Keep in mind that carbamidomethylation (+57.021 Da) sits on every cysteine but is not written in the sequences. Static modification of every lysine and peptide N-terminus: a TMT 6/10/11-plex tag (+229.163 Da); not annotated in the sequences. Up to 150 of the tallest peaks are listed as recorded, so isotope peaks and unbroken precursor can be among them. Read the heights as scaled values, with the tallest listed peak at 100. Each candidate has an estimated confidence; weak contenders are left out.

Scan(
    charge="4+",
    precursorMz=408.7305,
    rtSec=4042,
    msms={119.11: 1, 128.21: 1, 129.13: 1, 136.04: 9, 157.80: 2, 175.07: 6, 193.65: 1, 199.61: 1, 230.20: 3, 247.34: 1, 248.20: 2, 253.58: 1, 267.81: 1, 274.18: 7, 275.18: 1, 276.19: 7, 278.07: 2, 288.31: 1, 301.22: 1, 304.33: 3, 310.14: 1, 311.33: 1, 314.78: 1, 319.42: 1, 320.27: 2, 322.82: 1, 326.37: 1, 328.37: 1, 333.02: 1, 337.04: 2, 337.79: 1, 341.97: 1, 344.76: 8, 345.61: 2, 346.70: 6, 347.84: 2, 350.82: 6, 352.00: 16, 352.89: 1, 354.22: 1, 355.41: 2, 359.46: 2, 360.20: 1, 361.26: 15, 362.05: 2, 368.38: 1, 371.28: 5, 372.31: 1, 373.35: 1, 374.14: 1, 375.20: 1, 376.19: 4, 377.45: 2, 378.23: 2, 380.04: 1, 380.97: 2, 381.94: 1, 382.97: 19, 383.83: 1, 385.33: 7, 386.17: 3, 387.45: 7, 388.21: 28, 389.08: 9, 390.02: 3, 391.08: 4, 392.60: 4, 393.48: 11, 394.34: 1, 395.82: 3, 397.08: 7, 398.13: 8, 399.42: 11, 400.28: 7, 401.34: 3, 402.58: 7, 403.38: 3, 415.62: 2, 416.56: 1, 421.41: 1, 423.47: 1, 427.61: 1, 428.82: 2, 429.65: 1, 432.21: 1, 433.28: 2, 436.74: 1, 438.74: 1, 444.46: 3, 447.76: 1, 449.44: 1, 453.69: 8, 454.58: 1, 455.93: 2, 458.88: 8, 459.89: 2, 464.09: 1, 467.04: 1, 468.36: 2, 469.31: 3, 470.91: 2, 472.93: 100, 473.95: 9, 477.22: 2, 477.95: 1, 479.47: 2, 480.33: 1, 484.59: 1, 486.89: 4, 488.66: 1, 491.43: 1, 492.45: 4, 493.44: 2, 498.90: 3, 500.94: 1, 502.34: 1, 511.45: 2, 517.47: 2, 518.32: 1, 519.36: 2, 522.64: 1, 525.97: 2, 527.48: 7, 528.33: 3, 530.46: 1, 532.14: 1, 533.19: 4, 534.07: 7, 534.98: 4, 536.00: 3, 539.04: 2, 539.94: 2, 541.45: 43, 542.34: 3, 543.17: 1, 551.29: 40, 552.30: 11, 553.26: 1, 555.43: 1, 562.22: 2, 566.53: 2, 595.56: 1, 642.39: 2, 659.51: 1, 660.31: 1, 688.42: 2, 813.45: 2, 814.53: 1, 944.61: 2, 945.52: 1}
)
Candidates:
* RVNTLMHYNVR (near certain)
Modifications: only the fixed ones | Mass error: +0.0 ppm | Matched intensity: 45% | Protein: Plexin-B2 (PLXNB2, O15031) | Neutral mass: 1630.893 Da | Order taken from the database: R1-M6
Marked peaks:
136.04  Imm-Y
175.07  y1
274.18  y2
344.76  y5^2
361.26  b7^3
388.21  y3
389.08  y3 isotope
453.69  b9^3
472.93  b6^2
541.45  b7^2
551.29  y4
552.30  y4 isotope
944.61  b6
945.52  b6 isotope

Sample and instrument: Sample origin: Homo sapiens. Protease for the digest: trypsin. Fragmentation by CID; spectra measured on Orbitrap Fusion. Low-resolution MS/MS; allow 0.5 m/z on fragment masses.